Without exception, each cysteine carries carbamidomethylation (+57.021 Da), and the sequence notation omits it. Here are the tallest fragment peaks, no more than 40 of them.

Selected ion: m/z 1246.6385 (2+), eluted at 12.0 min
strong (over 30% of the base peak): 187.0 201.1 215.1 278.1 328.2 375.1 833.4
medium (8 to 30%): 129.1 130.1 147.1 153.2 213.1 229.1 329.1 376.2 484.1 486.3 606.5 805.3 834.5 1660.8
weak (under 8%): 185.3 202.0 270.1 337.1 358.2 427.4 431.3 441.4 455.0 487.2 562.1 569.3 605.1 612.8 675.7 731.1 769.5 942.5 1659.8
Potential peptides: {"TILVYSRPPCQPQFSLTEPMK": "probable, 90%"}
Chemical formula: C112H178N28O32S2 | Monoisotopic mass: 2491.2603 Da | Matched intensity: 66% | Bonds covered: 9 of 20 | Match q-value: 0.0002 | Order taken from the database: T1-I2, Y5-R7, P8-F14, S15-L16, T17-E18
Ion assignments: 147.1: y1+, 278.1: y2+, 375.1: y3+, 605.1: y5+, 805.3: y7+, 215.1: b2+, 328.2: b3+, 427.4: b4+, 833.4: b7+, 129.1: y1-H2O+, 358.2: y3-NH3+, 486.3: y4-H2O+, 187.0: a2+, 376.2: y3+ 13C, 834.5: b7+ 13C

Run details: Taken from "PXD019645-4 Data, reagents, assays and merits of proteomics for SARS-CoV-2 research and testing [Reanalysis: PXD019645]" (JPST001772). Cell lysates digested, fractionated, analysed by LC-MS/MS on an Orbitrap Fusion Lumos. Digestion: trypsin. Run on Orbitrap Fusion Lumos. Low-resolution MS/MS; allow 0.5 m/z on fragment masses.